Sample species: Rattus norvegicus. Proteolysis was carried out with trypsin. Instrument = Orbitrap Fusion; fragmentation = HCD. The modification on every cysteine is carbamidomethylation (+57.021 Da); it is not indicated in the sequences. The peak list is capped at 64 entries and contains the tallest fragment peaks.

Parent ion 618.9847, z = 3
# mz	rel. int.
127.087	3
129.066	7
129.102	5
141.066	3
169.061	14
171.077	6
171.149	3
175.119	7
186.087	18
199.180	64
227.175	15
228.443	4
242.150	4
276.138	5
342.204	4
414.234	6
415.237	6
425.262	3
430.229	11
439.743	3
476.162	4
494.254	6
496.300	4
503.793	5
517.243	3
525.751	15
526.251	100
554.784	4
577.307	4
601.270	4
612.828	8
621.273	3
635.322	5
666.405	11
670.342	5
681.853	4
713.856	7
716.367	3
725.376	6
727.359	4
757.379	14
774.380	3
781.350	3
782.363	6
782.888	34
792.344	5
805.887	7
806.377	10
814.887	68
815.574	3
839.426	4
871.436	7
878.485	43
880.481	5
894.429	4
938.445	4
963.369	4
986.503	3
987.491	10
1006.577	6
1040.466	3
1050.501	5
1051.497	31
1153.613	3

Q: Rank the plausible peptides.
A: LIDSSDAM(+15.99)KPDGIAHIR (confidence 99%)

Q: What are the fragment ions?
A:
* 175.119 = y1 +R
* 425.262 = y3 +HI
* 496.300 = y4 +A
* 666.405 = y6 +GI
* 878.485 = y8 +PD
* 439.743 = y8(2+)
* 1006.577 = y9 +K
* 503.793 = y9(2+)
* 1153.613 = y10 +M(+15.99)
* 577.307 = y10(2+)
* 612.828 = y11(2+) +A
* 670.342 = y12(2+) +D
* 713.856 = y13(2+) +S
* 757.379 = y14(2+) +S
* 814.887 = y15(2+) +D
* 871.436 = y16(2+) +I
* 227.175 = b2 +LI
* 342.204 = b3 +D
* 725.376 = y14-CH4SO(2+)
* 782.888 = y15-CH4SO(2+)
* 805.887 = y15-H2O(2+)
* 806.377 = y15-NH3(2+)
* 839.426 = y16-CH4SO(2+)
* 199.180 = a2
* 242.150 = GIA internal
* 276.138 = M(+15.99)K internal

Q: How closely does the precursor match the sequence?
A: With a calculated m/z of 618.9841, the error comes to +0.9 ppm.

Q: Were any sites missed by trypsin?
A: None present.